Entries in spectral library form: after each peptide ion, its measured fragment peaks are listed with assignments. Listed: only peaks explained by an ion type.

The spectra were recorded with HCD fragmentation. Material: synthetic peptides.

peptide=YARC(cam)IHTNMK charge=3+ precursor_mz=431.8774
* 110.071,"3" "immonium H"
* 129.102,"16" "y1-H2O"
* 130.087,"7" "y1-NH3"
* 136.076,"8" "immonium Y"
* 147.113,"13" "y1"
* 207.112,"2" "a2"
* 278.154,"3" "y2"
* 315.655,"7" "y5^2"
* 392.195,"3" "y3"
* 401.194,"21" "b6^2"
* 425.874,"100" "precursor-H2O^3"
* 451.720,"5" "b7^2"
* 493.244,"24" "y4"
* 499.736,"11" "b8-H2O^2"
* 508.740,"49" "b8^2"
* 521.747,"3" "y8-NH3^2"
* 530.265,"8" "y8^2"
* 551.247,"4" "b4"
* 557.273,"3" "y9-NH3^2"
* 565.254,"6" "b9-H2O^2"
* 565.780,"12" "y9^2"
* 574.261,"36" "b9^2"
* 630.303,"10" "y5"
* 636.329,"2" "a5"
* 664.326,"6" "b5"
P(correct): 0.99

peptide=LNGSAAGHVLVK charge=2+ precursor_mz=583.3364
* 129.102,"14" "y1-H2O"
* 130.086,"15" "y1-NH3"
* 147.112,"39" "y1"
* 172.071,"11" "int NG"
* 200.139,"14" "a2"
* 211.107,"24" "b2-NH3"
* 228.134,"52" "b2"
* 246.181,"25" "y2"
* 285.155,"19" "b3"
* 294.156,"7" "int GHV"
* 354.177,"8" "b4-H2O"
* 355.160,"6" "b4-NH3"
* 359.264,"20" "y3"
* 365.192,"7" "int AGHV"
* 397.748,"10" "y8^2"
* 407.241,"9" "int GHVL"
* 441.264,"9" "y9^2"
* 458.333,"16" "y4"
* 469.773,"31" "y10^2"
* 517.791,"9" "y11-H2O^2"
* 518.284,"15" "y11-NH3^2"
* 526.795,"39" "y11^2"
* 574.332,"15" "precursor-H2O^2"
* 574.826,"30" "precursor-NH3^2"
* 595.391,"12" "y5"
* 652.412,"63" "y6"
* 723.449,"72" "y7"
* 790.382,"9" "b9-NH3"
* 794.487,"66" "y8"
* 807.408,"16" "b9"
* 881.520,"27" "y9"
* 903.466,"9" "b10-NH3"
* 938.539,"100" "y10"
* 1019.561,"10" "b11"
* 1035.556,"7" "y11-NH3"
* 1052.582,"21" "y11"
P(correct): 0.99